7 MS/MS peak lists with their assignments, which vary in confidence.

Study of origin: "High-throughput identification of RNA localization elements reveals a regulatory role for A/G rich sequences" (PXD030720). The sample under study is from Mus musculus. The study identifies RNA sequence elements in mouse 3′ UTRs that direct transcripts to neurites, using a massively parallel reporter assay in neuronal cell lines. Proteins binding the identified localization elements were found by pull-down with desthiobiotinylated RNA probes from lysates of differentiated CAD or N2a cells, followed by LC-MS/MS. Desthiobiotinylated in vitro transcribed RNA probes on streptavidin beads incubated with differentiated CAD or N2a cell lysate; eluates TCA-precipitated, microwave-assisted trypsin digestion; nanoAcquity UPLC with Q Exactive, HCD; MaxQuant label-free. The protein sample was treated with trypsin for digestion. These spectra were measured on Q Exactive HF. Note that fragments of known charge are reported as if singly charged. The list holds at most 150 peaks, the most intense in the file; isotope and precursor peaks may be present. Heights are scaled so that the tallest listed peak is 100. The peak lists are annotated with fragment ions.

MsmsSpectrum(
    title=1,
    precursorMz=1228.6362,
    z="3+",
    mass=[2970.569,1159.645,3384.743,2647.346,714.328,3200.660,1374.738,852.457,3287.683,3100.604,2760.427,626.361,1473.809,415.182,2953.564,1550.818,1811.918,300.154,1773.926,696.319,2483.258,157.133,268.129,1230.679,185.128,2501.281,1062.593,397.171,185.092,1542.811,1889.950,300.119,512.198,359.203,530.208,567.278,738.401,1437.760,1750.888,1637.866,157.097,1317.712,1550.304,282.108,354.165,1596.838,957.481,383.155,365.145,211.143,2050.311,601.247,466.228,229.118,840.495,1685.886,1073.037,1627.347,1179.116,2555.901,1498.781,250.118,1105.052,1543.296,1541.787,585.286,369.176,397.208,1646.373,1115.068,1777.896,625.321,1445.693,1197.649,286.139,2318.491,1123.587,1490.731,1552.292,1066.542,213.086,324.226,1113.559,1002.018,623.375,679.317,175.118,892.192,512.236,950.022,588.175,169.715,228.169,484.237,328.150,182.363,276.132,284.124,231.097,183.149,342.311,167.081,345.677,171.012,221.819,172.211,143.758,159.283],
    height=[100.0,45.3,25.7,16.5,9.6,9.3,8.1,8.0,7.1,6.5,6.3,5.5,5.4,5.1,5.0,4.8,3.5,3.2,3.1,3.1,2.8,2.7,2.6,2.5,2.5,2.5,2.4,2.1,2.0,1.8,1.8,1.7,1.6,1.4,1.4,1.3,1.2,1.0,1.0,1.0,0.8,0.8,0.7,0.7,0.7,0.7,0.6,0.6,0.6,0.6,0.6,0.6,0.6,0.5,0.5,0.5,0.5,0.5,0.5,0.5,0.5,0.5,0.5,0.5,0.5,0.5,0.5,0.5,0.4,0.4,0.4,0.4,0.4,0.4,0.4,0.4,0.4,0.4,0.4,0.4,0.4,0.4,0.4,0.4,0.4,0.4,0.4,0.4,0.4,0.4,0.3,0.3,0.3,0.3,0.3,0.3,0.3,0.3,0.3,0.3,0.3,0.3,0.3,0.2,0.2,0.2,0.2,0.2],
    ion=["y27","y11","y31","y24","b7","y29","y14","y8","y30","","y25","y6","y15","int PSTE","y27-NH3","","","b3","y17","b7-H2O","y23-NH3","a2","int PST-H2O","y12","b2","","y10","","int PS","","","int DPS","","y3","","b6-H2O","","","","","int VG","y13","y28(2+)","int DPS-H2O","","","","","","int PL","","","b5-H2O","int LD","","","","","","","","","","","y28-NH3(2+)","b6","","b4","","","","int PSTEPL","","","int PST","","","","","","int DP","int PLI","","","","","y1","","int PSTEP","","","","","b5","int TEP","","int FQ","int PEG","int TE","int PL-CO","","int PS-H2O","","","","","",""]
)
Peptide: ALDPSTEPLIFQQLEIDHYVGSAPPLPEGPLPSR, 90%
Modifications: none
Order not shown by the fragments: A1-L2, P8-L9, F11-D17, H18-Y19, P25-L26, P27-E28, G29-L31, P32-S33

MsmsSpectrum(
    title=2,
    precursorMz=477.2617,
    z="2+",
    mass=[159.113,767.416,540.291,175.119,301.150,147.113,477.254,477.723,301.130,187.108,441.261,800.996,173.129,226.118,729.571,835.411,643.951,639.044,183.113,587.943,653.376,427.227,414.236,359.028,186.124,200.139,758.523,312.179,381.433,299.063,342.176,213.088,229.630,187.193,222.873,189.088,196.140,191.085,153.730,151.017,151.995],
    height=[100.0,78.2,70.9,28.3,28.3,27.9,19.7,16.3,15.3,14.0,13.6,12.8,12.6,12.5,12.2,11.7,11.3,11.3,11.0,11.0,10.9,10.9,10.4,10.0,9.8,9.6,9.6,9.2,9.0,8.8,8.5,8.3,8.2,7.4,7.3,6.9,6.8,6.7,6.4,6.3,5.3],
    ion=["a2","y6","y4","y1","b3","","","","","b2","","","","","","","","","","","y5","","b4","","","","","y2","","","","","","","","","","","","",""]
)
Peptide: SVNIVEHR, 99%
Modifications: none
Order not shown by the fragments: S1-V2, V5-E6

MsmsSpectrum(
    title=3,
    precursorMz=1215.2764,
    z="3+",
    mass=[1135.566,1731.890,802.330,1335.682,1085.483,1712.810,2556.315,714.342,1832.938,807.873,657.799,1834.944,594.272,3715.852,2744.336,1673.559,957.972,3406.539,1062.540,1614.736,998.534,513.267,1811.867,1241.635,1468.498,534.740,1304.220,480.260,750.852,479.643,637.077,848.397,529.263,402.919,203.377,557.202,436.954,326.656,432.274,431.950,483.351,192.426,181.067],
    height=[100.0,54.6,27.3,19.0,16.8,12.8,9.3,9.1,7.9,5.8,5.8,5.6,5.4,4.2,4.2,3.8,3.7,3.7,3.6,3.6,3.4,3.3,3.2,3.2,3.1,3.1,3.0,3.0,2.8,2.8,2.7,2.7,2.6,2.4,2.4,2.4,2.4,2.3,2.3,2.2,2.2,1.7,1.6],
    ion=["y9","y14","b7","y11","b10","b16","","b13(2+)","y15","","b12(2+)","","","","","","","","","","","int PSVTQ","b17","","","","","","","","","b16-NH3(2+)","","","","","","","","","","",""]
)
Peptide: RQEGDSEPSVTQIADVVTPLWTVPYTEQLEQK, 90%
Modifications: none
Order not shown by the fragments: R1-E7, P8-V10, T11-Q12, A14-V16, P19-W21, T22-V23, P24-K32

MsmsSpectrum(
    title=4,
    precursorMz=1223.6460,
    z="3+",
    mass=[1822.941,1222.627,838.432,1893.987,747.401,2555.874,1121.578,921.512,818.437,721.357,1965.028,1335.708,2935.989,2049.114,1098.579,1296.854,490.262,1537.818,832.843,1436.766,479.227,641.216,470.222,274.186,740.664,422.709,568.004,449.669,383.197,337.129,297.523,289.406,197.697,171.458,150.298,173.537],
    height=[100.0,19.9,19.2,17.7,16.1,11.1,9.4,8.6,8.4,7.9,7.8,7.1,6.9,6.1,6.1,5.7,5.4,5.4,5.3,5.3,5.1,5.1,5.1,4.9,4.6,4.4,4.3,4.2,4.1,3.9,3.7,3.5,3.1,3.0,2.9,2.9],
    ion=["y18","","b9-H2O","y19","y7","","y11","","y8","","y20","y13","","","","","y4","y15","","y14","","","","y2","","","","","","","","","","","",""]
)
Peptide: DSAPTAVTIPVAPTVVNAAAPSTTTLTTTTAGTVSEVR, 90%
Modifications: none
Order not shown by the fragments: D1-A18, P21-T23, L26-T27, G32-V34, S35-E36, V37-R38

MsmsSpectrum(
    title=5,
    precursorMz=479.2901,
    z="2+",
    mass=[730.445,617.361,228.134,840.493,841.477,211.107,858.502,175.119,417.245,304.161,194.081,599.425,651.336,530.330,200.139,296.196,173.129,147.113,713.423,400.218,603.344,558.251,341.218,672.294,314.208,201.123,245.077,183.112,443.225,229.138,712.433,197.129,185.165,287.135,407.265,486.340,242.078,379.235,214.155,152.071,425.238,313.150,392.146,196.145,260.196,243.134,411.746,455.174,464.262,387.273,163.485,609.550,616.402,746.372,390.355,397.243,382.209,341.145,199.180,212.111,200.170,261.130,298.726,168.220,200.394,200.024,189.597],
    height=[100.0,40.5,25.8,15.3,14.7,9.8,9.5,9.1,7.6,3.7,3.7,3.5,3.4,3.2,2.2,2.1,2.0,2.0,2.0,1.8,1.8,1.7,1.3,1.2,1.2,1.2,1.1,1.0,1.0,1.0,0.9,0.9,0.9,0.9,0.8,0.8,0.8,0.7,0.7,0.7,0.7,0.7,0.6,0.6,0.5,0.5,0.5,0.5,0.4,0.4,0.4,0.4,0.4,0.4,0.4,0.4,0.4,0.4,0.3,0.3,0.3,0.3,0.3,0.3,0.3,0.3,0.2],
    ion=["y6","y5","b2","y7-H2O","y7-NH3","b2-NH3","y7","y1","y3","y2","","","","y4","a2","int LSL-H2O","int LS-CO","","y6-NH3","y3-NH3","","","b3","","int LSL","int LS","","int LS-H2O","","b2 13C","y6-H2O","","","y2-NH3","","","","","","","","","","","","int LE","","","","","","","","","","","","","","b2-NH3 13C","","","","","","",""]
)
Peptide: VQLSLLER, 99%
Modifications: none
Order not shown by the fragments: none

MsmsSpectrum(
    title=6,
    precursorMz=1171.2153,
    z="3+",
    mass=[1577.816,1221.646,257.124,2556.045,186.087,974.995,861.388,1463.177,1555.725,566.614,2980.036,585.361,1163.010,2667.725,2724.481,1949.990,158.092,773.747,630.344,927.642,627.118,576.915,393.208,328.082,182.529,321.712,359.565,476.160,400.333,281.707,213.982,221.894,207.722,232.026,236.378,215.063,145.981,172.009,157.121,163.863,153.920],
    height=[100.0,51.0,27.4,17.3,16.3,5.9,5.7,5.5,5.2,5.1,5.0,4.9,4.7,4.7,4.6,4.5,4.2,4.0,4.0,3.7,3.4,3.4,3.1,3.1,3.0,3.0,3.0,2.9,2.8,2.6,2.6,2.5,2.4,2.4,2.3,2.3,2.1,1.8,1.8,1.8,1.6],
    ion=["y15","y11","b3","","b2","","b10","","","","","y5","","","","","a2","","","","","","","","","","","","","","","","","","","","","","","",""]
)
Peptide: NAAFGQSGGANSDSNSVGNAQPTSAPSVESHPVLEK, 60%

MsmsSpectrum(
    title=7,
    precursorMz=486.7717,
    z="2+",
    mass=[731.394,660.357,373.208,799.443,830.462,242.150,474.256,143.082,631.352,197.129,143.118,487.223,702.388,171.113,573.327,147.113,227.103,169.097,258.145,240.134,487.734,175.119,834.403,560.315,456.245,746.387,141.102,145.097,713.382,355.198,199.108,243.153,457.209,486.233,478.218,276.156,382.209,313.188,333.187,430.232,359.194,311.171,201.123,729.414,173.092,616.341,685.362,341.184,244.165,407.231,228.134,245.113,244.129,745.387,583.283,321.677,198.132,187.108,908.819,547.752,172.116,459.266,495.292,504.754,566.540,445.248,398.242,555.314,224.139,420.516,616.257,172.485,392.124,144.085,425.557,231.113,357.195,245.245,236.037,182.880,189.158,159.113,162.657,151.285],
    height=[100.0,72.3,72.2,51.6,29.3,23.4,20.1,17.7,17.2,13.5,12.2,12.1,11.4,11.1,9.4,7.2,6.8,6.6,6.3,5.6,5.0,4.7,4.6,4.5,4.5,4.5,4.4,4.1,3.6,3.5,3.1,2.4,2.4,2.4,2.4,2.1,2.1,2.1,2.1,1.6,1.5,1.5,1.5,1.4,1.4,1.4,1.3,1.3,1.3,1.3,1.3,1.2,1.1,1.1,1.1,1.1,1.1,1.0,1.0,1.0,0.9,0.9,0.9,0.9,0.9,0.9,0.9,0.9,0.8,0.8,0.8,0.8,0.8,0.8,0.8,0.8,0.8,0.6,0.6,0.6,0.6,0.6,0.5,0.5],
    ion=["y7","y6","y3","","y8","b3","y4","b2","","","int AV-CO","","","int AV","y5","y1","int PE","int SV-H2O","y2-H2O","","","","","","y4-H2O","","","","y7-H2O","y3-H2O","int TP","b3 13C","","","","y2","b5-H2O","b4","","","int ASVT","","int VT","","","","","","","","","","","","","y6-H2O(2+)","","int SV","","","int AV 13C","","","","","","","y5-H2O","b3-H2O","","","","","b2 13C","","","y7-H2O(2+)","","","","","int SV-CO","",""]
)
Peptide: AAVASVTPEK, 99%
Modifications: none
Order not shown by the fragments: none